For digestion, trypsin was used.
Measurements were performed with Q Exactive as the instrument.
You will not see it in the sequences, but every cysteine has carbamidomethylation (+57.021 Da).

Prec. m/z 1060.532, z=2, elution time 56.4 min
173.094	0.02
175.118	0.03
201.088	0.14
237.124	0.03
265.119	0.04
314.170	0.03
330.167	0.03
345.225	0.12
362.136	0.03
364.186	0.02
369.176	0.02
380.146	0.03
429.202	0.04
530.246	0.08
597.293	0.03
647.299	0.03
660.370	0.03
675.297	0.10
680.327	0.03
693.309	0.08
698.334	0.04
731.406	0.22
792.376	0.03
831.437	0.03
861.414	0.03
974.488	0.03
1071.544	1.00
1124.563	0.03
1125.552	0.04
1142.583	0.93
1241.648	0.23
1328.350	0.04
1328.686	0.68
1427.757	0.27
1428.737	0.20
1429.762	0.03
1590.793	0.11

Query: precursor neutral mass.
Neutral mass: 2119.049 Da; formula: (m/z − 1.00728) × 2.

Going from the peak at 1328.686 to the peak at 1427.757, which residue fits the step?
The peaks are 99.071 apart, matching valine (V) with residue mass 99.068.

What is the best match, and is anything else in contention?
AELDTYVSVAPQDASVEGLR
Confidence in the match: very strong, 99%
Could also be: none close

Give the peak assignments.
175.118: y1, 345.225: y3, 660.370: y6, 731.406: y7, 974.488: y9, 1071.544: y10, 1142.583: y11, 1241.648: y12, 1328.686: y13, 1427.757: y14, 1590.793: y15, 201.088: b2, 314.170: b3, 429.202: b4, 530.246: b5, 693.309: b6, 792.376: b7, 1124.563: y11-H2O, 1125.552: y11-NH3, 675.297: b6-H2O, 861.414: b8-H2O, 173.094: a2, 237.124: TY-CO internal, 265.119: TY internal, 330.167: LDT internal, 362.136: DTY-H2O internal, 364.186: TYV internal, 380.146: DTY internal

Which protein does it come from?
Phage-related protein (BruAb1_1862, Q57B10), residues 294 to 313.